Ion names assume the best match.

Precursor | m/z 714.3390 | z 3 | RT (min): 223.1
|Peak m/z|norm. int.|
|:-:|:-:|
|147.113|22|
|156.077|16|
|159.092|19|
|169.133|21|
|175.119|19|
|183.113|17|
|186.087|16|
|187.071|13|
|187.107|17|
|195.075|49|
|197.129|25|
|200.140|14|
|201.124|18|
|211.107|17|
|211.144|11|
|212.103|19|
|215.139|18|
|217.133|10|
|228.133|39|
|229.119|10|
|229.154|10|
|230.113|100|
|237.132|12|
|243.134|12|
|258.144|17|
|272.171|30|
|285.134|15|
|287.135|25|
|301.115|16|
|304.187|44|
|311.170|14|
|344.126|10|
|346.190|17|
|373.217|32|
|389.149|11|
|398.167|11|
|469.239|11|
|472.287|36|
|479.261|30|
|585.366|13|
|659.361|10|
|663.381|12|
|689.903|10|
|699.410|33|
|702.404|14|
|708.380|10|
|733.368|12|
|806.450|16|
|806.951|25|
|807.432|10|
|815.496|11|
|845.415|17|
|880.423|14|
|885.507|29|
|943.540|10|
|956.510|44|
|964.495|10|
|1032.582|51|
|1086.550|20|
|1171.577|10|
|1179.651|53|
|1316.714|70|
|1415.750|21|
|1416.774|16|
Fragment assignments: y1 at 147.113; y4 at 479.261; y6 at 663.381; y9 at 1086.550; b2 at 228.133; b3 at 389.149; y2-17 at 258.144; b2-17 at 211.107; a2 at 200.140
Match: INC(+58.01)LEGTHEFFEAIGFQK
Estimated confidence: 0.90
Formula: C97H141N23O30S
Precursor error: +0.8 ppm
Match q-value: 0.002
Source protein: UBX domain-containing protein 6 (UBXN6, A0A8I3WFT8)
Protein positions: 277-294
Observed mass: 2139.995 Da

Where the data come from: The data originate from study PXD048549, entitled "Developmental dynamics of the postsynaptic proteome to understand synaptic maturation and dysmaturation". Species listed for the study: Callithrix jacchus and Mus musculus. Sample details: health: normal; time: adult; extract: postsynaptic density fraction. Cleavage enzyme: trypsin. For these measurements the instrument was Q Exactive HF-X and fragmentation was done by HCD.